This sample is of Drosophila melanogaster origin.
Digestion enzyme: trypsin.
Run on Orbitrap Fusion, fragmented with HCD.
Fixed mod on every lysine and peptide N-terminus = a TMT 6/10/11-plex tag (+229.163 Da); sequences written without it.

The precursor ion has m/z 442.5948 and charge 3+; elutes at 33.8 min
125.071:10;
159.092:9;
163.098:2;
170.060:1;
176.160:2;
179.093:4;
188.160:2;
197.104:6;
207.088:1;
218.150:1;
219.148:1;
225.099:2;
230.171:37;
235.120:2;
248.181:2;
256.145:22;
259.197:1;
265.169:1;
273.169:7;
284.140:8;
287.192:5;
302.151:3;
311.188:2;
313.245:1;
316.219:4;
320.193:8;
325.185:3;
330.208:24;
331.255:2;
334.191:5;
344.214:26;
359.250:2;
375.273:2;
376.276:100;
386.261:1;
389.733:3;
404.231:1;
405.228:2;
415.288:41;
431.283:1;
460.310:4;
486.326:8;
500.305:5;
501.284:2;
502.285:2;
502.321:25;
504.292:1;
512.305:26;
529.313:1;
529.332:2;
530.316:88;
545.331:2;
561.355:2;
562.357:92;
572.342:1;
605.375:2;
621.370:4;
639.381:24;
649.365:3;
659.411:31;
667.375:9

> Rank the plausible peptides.
GGVSHPWK (firm)

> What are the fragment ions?
159.092 is Imm-W; 197.104 is internal SH-28; 207.088 is internal SH-18; 225.099 is internal SH; 230.171 is tag ion; 235.120 is internal HP; 256.145 is internal PW-28; 259.197 is a1; 273.169 is y2-17^2+; 284.140 is internal PW; 287.192 is b1; 316.219 is a2; 325.185 is b5-18^2+; 330.208 is y3^2+; 334.191 is b5^2+; 344.214 is b2; 359.250 is y1-17; 376.276 is y1; 415.288 is a3; 502.321 is a4; 512.305 is b4-18; 530.316 is b4; 545.331 is y2-17; 562.357 is y2; 639.381 is a5; 649.365 is b5-18; 659.411 is y3; 667.375 is b5

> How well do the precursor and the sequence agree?
Calculation gives m/z 442.5959, hence an error of -2.4 ppm.

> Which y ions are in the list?
y1, y2 and y3.